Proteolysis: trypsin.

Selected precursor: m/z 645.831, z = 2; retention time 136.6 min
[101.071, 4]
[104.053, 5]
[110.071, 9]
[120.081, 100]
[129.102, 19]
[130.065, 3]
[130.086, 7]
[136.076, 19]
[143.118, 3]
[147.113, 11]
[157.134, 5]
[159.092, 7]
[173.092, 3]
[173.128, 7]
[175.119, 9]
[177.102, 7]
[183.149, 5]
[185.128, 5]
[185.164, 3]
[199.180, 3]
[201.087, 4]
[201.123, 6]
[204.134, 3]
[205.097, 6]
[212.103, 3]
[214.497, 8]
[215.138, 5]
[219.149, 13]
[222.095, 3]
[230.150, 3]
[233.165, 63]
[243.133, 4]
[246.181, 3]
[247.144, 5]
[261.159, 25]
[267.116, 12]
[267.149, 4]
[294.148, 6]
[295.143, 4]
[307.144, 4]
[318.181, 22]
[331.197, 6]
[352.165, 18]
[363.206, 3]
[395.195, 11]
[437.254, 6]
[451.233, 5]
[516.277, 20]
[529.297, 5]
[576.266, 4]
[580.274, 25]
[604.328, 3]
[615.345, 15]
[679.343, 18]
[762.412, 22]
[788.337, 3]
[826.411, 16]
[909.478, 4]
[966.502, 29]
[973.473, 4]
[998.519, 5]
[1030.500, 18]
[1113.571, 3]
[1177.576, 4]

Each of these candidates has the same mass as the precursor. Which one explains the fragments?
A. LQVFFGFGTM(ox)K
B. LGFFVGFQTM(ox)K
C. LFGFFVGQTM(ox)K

C: LFGFFVGQTM(ox)K. Compare the matched b and y ions: 4 for A, 7 for B and 11 for C.

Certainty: near certain, 99%
Identified fragments: 101.071 -> imm. Q, 104.053 -> imm. M, 120.081 -> imm. F, 129.102 -> y1-H2O, 130.086 -> y1-NH3, 147.113 -> y1, 177.102 -> int FG-CO, 205.097 -> int FG, 219.149 -> int FV-CO, 230.150 -> y2-CH4SO, 233.165 -> a2, 247.144 -> int FV, 261.159 -> b2, 267.149 -> int FF-CO, 294.148 -> y2, 295.143 -> int FF, 318.181 -> b3, 331.197 -> y3-CH4SO, 352.165 -> int FGF, 395.195 -> y3, 451.233 -> int GFFV, 516.277 -> y5-CH4SO, 580.274 -> y5, 615.345 -> y6-CH4SO, 679.343 -> y6, 762.412 -> y7-CH4SO, 826.411 -> y7, 909.478 -> y8-CH4SO, 966.502 -> y9-CH4SO, 973.473 -> y8, 1030.500 -> y9, 1113.571 -> y10-CH4SO, 1177.576 -> y10